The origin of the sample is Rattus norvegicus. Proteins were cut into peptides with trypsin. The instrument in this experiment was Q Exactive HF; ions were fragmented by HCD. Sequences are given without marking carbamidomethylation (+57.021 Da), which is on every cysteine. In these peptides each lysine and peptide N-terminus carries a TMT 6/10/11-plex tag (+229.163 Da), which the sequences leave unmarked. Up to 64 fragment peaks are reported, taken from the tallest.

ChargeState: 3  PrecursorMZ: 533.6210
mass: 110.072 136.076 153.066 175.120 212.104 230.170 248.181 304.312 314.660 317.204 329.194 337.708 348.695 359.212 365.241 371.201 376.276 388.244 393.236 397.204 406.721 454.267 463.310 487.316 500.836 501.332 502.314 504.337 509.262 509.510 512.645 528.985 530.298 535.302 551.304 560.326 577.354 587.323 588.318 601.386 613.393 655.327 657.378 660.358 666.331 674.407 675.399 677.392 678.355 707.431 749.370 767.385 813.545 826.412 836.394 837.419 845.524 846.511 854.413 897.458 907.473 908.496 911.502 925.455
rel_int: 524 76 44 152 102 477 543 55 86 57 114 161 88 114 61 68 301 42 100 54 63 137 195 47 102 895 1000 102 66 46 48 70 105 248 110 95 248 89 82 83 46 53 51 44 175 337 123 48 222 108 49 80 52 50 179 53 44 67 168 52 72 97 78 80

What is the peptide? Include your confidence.
ASYDTSAPNSK
Est. probability: 99%

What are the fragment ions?
imm(Y) 136.08
whole tag 230.17
y4-NH3^2+ 329.19
y4^2+ 337.71
y1 376.28
b2 388.24
y2 463.31
b3 551.30
y3-NH3 560.33
y3 577.35
y4-NH3 657.38
b4 666.33
y4 674.41
b5-H2O 749.37
b5 767.39
b6-H2O 836.39
b6 854.41
a7 897.46
b7 925.46

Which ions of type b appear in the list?
b2, b3, b4, b5, b6 and b7.